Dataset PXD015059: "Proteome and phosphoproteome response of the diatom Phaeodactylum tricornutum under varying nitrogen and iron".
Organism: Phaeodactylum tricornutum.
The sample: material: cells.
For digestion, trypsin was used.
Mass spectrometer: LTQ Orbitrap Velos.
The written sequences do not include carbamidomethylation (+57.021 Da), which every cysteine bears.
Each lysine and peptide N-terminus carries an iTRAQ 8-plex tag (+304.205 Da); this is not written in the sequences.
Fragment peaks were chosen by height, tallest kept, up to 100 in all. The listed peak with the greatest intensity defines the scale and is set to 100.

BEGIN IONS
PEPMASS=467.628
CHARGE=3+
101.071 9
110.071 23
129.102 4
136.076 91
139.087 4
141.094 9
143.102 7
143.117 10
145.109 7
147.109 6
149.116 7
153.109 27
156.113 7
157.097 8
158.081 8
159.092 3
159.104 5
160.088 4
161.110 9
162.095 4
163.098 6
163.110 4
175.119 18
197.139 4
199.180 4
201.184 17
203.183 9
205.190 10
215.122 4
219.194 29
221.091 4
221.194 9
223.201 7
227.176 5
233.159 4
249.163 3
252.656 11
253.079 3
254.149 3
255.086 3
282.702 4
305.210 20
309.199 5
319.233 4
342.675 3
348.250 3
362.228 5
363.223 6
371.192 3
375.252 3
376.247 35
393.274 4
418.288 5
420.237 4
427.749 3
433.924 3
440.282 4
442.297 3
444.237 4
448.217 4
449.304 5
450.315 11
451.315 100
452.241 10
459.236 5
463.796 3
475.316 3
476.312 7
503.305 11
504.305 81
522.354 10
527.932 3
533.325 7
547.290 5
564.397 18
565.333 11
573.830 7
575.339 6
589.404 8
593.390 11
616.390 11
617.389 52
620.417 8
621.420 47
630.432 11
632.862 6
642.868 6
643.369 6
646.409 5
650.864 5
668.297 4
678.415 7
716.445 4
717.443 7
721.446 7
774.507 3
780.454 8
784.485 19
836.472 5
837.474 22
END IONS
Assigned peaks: imm Q 101.071 | imm Y 136.076 | internal YG 221.091 | y2^2+ 282.702 | whole tag 305.210 | a1 348.250 | b1 376.247 | y1 451.315 | a2 476.312 | b2 504.305 | y2 564.397 | b3 617.389 | y3 621.420 | b4 780.454 | y4 784.485 | b5 837.474
Putative peptide: AQLYGIK - 0.99
PTMs: only the fixed ones
Chemical formula: C51[13C]14H109N15[15N]2O16
Monoisotopic mass: 1399.8649 Da
Share of listed intensity explained: 47%
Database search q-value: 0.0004
Source protein: E1 ubiquitin-activating enzyme (hUba1, B7G3Z1)
Location: 761-767
Organism: Phaeodactylum tricornutum